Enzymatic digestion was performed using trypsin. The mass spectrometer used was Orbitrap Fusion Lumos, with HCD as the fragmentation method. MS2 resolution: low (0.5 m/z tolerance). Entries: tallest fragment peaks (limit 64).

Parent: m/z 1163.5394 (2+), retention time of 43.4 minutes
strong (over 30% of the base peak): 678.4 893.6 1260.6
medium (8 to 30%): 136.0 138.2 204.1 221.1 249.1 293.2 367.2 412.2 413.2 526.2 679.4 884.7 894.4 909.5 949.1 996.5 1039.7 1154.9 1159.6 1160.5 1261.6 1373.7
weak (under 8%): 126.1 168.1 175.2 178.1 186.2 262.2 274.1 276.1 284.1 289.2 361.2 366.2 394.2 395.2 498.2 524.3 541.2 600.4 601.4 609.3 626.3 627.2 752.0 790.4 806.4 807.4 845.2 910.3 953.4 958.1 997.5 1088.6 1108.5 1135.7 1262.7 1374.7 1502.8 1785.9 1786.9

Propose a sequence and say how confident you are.
TFYEPGEEITYSCKPGYVSR, firm

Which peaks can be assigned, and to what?
imm. Y 136.0, y1 175.2, a2 221.1, b2 249.1, y2 262.2, y3 361.2, b3-H2O 394.2, b3 412.2, y4 524.3, b4 541.2, y6 678.4, y6 isotope 679.4, y13++ 752.0, y15++ 845.2, y16-H2O++ 884.7, y16++ 893.6, y8 909.5, y8 isotope 910.3, y17-H2O++ 949.1, b8 953.4, y17++ 958.1, y9 996.5, y9 isotope 997.5, y18++ 1039.7, p-H2O++ 1154.9, y10 1159.6, y10 isotope 1160.5, y11 1260.6, y11 isotope 1261.6, y12 1373.7, y12 isotope 1374.7, y13 1502.8

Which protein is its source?
Beta-2-glycoprotein 1 (APOH, P02749), residues 39 to 58.

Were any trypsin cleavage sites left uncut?
No.

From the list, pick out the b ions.
b2, b3, b4 and b8.

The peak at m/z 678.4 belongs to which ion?
m/z 678.4: y6, the last 6 residues (PGYVSR), charge 1+.